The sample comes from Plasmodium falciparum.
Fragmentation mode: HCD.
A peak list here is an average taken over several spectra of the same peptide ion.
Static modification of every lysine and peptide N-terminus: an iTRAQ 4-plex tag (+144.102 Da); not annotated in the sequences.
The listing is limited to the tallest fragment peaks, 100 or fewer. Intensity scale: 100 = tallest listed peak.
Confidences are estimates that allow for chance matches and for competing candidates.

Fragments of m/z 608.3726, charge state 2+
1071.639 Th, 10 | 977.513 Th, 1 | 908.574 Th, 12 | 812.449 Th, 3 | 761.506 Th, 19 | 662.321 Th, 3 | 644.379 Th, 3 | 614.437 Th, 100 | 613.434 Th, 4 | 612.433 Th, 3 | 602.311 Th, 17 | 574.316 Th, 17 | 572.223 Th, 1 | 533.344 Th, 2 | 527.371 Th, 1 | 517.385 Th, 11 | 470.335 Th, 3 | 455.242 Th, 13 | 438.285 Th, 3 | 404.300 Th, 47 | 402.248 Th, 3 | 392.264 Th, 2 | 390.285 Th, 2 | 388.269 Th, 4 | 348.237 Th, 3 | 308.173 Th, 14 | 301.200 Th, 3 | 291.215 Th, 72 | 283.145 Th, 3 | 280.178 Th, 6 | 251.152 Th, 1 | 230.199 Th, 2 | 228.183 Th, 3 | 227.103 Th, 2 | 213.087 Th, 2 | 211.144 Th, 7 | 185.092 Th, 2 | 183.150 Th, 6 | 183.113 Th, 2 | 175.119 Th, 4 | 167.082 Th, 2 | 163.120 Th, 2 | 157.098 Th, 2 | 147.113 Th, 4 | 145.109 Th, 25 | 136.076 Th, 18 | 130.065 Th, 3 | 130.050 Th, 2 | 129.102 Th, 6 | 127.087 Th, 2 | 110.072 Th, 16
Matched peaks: 291.215 is y(1), 404.300 is y(2), 517.385 is y(3), 614.437 is y(4), 761.506 is y(5), 908.574 is y(6), 308.173 is b(1), 455.242 is b(2), 602.311 is b(3), 812.449 is b(5), 280.178 is a(1), 574.316 is a(3), 183.150 is PL-CO internal, 211.144 is PL internal, 136.076 is imm. Y, 145.109 is whole tag
Plausible peptides: {"YFFPLLK": "almost certain, 99%"}
Mods: only the fixed ones
Chemical formula: C58[13C]6H94N10[15N]2O11
Calculated mass: 1214.7307 Da
Intensity explained: 77%
Order taken from the database: none